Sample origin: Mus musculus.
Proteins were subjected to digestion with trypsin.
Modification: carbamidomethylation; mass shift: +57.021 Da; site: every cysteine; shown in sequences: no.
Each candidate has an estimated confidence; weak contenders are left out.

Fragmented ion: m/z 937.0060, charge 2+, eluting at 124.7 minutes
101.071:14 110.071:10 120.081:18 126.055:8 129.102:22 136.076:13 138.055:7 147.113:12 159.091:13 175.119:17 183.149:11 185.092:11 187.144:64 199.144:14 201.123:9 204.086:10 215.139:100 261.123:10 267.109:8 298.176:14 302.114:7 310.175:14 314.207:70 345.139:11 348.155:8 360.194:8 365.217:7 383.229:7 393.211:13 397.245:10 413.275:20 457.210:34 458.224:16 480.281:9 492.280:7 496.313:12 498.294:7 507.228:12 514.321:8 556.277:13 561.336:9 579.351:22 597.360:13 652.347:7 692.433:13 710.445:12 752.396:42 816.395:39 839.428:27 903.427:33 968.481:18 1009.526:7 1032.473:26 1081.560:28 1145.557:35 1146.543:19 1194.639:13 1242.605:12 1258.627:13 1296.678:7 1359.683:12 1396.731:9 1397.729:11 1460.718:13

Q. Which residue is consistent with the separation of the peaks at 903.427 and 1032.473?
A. It works out to 129.046, which fits glutamate (E) (residue mass 129.043).

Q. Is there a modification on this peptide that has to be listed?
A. Yes, the peptide carries oxidation on M14.

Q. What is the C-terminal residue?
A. K, that is, lysine.

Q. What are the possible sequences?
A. TIVVTTILESPYVM(+15.99)YK
Conf.: secure, 99%

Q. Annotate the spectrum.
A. 147.113 y1, 310.175 y2, 457.210 y3, 556.277 y4, 816.395 y6, 903.427 y7, 1032.473 y8, 1145.557 y9, 1258.627 y10, 1359.683 y11, 1460.718 y12, 215.139 b2, 314.207 b3, 413.275 b4, 514.321 b5, 129.102 y1-18, 393.211 y3-64, 492.280 y4-64, 752.396 y6-64, 839.428 y7-64, 1081.560 y9-64, 1194.639 y10-64, 1396.731 y12-64, 496.313 b5-18, 597.360 b6-18, 710.445 b7-18, 187.144 a2, 185.092 internal SP, 199.144 internal VV, 201.123 internal VT, 261.123 internal PY, 348.155 internal SPY, 360.194 internal PYV, 507.228 internal PYVM(+15.99), 136.076 Y immonium, 1397.729 y12-64+i

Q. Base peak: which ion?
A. Identity of m/z 215.139: b2 - the first 2 residues (TI), charge 1+.

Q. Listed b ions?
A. b2, b3, b4 and b5.

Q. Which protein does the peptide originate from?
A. Glutamate receptor 3 (Gria3, Q9Z2W9), residues 418 to 433.